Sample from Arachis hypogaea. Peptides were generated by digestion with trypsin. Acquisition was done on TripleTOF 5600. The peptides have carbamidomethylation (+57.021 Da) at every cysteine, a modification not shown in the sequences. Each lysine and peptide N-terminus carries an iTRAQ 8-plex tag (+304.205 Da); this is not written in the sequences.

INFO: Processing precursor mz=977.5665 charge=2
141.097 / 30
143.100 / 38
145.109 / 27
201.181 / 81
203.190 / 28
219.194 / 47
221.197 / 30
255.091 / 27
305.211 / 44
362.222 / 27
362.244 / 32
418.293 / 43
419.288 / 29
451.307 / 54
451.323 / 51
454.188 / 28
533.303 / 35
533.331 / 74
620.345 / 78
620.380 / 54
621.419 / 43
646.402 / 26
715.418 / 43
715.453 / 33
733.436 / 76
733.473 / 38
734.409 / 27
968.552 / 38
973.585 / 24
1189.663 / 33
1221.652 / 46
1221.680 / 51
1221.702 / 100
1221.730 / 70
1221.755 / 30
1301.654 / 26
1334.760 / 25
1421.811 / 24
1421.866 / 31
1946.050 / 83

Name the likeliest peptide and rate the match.
IDSIPSTSLDGIK
Reliability: high, 99%
Other contenders: none found

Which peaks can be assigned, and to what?
305.211 tag ion
418.293 b1
451.323 y1
533.331 b2
620.345 b3
621.419 y3
715.418 b4-H2O
733.436 b4
968.552 prec-H2O(2+)
1221.702 y9
1334.760 y10
1421.811 y11

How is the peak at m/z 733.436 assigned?
m/z 733.436 represents b4, namely the first 4 residues (IDSI), charge 1+.